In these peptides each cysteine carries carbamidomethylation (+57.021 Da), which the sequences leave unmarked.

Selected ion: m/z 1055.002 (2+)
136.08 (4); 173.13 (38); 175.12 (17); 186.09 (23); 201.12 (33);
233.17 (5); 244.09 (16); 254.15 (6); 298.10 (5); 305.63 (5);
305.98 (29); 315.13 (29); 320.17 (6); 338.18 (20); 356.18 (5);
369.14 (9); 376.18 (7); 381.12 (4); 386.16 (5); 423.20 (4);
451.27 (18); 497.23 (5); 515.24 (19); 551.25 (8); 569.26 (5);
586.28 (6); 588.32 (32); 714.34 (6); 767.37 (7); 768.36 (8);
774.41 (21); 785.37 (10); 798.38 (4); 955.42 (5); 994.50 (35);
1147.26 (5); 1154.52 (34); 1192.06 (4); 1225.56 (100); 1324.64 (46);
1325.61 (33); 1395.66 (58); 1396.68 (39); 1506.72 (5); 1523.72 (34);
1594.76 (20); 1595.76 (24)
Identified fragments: y1 = 175.12, y2 = 338.18, y3 = 451.27, y4 = 588.32, y5 = 774.41, y7 = 994.50, y8 = 1154.52, y9 = 1225.56, y10 = 1324.64, y11 = 1395.66, y12 = 1523.72, y13 = 1594.76, b2 = 201.12, b5 = 515.24, b6 = 586.28, b7 = 714.34, b8 = 785.37, y2-H2O = 320.17, y12-NH3 = 1506.72, b3-H2O = 254.15, b5-H2O = 497.23, b6-NH3 = 569.26, b8-H2O = 767.37, b8-NH3 = 768.36, a2 = 173.13, internal-AN = 186.09, internal-NE = 244.09, internal-ANE = 315.13, internal-CGY = 381.12, internal-ANEA = 386.16, immonium Y = 136.08, y13 M+1 = 1595.76
Candidate peptides:
1. TVANEAQAVACGYWHLYR | almost certain, 99%
Modifications: only the fixed ones
Molecular formula: C94H137N27O27S
Cleavages seen: 13 of 17
From protein: Pyruvate:ferredoxin oxidoreductase (pfo, Q183B6)
Protein positions: 1094-1111
Taxon: Clostridioides difficile
Residues the ladder does not order: T1-V2, A3-E5, G12-Y13

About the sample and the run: The sample analysed here came from Clostridioides difficile 630. Proteins were proteolysed with trypsin. The spectra come from Q Exactive HF, and fragmentation was by HCD.